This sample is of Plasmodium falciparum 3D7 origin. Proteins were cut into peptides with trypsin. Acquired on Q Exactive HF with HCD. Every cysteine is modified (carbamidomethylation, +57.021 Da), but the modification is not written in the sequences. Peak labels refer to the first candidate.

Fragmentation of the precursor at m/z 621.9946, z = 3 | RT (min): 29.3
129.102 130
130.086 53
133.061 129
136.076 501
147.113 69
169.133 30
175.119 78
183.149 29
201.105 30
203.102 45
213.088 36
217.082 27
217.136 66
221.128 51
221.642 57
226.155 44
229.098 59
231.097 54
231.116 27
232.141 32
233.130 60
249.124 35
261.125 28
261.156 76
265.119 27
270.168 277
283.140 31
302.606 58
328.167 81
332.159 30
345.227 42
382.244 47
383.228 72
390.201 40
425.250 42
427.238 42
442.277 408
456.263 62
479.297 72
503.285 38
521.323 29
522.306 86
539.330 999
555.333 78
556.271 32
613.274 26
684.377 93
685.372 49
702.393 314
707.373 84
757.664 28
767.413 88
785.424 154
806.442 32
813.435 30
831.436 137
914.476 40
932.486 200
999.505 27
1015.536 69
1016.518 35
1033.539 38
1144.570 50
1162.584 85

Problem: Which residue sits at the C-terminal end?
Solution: Arginine (R)

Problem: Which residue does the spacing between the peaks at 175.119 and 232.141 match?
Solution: The match is glycine (G): gap 57.022, residue mass 57.021.

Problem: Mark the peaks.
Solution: 539.330 y5 | 136.076 immonium Y | 442.277 y4 | 702.393 y6 | 270.168 y5++ | 932.486 b8 | 785.424 b7 | 831.436 y7 | 684.377 b6 | 767.413 b7-H2O | 522.306 y5-NH3 | 1162.584 b10 | 328.167 int. PMV | 175.119 y1 | 555.333 b5 | 1015.536 b9-H2O | 456.263 b4 | 233.130 int. YP-CO | 229.098 int. PM | 221.642 y4++ | 231.097 int. ET | 221.128 int. TF-CO | 1144.570 b10-H2O | 685.372 y6-NH3 | 203.102 int. ET-CO | 226.155 b2 | 425.250 y4-NH3 | 345.227 y3 | 427.238 int. PMVV | 914.476 b8-H2O | 1033.539 b9 | 213.088 int. ET-H2O | 1016.518 b9-NH3 | 249.124 int. TF | 232.141 y2 | 201.105 int. PM-CO | 261.125 int. YP | 231.116 int. MV

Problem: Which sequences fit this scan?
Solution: KPMVVETFTEYPPLGR (0.99)

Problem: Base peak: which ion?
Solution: For m/z 539.330, the assignment is y5: the last 5 residues (PPLGR), charge 1+.

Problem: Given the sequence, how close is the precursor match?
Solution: The calculated m/z equals 621.9940; accordingly, the error equals +1.0 ppm.

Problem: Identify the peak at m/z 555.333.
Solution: That peak, m/z 555.333, is b5: the first 5 residues (KPMVV), charge 1+.